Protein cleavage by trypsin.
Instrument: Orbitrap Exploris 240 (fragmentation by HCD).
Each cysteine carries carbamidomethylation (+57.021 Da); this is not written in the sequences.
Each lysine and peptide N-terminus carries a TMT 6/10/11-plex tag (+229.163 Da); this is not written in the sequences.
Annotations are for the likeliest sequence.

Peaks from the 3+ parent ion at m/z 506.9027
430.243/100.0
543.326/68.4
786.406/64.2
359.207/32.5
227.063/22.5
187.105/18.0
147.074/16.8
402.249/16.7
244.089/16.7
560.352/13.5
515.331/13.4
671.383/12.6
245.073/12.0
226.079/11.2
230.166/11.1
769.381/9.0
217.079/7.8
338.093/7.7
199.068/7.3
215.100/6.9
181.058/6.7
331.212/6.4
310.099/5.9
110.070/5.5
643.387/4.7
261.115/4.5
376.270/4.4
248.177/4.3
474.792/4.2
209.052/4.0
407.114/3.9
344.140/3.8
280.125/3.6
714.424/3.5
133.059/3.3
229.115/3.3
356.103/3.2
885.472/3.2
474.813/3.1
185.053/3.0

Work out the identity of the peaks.
| m/z | ion |
|---|---|
| 147.074 | y1+ |
| 261.115 | y2+ |
| 359.207 | b1+ |
| 430.243 | b2+ |
| 543.326 | b3+ |
| 671.383 | b4+ |
| 786.406 | b5+ |
| 885.472 | b6+ |
| 244.089 | y2-NH3+ |
| 769.381 | b5-NH3+ |
| 331.212 | a1+ |
| 402.249 | a2+ |
| 515.331 | a3+ |
| 643.387 | a4+ |
| 187.105 | int(DV-CO) |
| 215.100 | int(DV) |
| 217.079 | int(ED-CO) |
| 227.063 | int(ED-H2O) |
| 229.115 | int(VE) |
| 245.073 | int(ED) |
| 344.140 | int(DVE) |
| 230.166 | whole tag |

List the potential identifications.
{"EALQDVEDENQ": 0.99}

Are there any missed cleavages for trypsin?
Missed cleavages: none.

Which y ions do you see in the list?
y1 and y2.